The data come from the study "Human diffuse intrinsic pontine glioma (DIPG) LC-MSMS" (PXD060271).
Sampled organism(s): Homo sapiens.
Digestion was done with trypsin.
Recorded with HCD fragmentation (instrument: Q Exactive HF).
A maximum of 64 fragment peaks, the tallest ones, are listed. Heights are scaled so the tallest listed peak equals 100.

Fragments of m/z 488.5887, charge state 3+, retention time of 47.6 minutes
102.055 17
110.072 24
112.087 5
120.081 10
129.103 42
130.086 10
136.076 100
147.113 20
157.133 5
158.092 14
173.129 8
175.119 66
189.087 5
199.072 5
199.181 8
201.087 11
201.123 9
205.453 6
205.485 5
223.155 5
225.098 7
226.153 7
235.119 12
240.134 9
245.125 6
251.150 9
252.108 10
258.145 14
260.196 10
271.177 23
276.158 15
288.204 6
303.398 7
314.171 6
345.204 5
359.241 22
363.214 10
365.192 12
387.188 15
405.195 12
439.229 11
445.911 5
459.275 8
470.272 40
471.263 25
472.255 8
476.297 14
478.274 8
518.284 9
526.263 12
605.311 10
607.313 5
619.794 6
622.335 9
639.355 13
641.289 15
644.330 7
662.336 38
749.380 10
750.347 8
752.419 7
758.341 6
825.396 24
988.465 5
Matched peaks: 136.08 is imm(Y); 129.10 is y1-H2O; 662.34 is y6; 825.40 is y7; 110.07 is imm(H); 147.11 is y1; 102.06 is imm(E); 387.19 is y3-H2O; 276.16 is y2; 476.30 is b4; 258.15 is y2-H2O; 639.36 is b5; 235.12 is internal PH; 405.20 is y3; 130.09 is y1-NH3; 605.31 is y5; 363.21 is b3; 251.15 is internal HI; 201.12 is internal SL; 622.34 is b5-NH3; 518.28 is y4; 459.28 is b4-NH3; 173.13 is internal SL-CO; 226.15 is b2; 644.33 is y6-H2O; 619.79 is y10++; 223.16 is internal HI-CO; 345.20 is b3-H2O; 988.47 is y8
ID: KPHIYYGSLEEK - 99%
PTMs: none
Elemental formula: C68H102N16O20
Source protein: U4/U6 small nuclear ribonucleoprotein Prp4 (PRPF4, O43172)
Residues whose order the peaks leave open: K1-P2